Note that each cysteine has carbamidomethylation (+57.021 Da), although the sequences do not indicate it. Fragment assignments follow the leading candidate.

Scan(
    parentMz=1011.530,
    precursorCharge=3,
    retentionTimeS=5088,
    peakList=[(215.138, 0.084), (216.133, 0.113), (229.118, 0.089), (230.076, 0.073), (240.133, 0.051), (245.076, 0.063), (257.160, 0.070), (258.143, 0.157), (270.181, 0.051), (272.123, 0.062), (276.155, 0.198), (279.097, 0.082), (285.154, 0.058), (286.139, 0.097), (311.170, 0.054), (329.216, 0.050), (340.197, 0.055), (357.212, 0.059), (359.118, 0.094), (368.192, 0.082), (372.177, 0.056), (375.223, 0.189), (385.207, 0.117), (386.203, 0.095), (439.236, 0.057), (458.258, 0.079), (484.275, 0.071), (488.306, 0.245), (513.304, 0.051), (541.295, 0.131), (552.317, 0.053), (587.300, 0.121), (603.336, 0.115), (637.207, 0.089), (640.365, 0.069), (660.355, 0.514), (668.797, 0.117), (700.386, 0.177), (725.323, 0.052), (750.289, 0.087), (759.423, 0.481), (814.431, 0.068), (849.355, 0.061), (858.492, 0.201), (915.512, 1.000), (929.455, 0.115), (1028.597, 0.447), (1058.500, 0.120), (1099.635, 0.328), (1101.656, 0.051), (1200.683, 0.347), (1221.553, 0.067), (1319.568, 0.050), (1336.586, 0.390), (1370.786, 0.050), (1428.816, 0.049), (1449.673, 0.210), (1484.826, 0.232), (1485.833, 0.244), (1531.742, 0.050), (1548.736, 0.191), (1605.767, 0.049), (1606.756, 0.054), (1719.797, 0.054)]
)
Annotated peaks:
215.138	internal LT
216.133	b(2)
229.118	internal DL
230.076	internal ND
245.076	internal DE
258.143	y(2)-H2O
270.181	internal LVG
272.123	internal VGD
276.155	y(2)
279.097	internal YD
285.154	internal GGGL
286.139	internal GDL
329.216	b(3)
357.212	y(3)-H2O
359.118	internal NDE
372.177	internal IEE
375.223	y(3)
385.207	internal DLVG
458.258	b(4)
488.306	y(4)
587.300	b(5)
603.336	y(5)
660.355	y(6)
668.797	b(11)^2
700.386	b(6)
759.423	y(7)
814.431	b(7)
858.492	y(8)
915.512	y(9)
929.455	b(8)
1028.597	y(10)
1058.500	b(9)
1099.635	y(11)
1200.683	y(12)
1221.553	b(10)
1319.568	b(11)-NH3
1336.586	b(11)
1370.786	y(14)
1449.673	b(12)
1484.826	y(16)
1485.833	y(16) isotope
1548.736	b(13)
1605.767	b(14)
1719.797	b(16)
What it could be:
1. SKIEEINDEYDLVGGGLTALGVVGDLVEK (99%)
Mods: none
Elemental formula: C133H218N32O48
Calculated mass: 3031.5601 Da
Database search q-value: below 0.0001
Protein's organism: Phaeodactylum tricornutum

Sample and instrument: The analysed material came from Phaeodactylum tricornutum. Sample details: material: cells. Digestion: trypsin. The instrument in this experiment was Q Exactive Plus.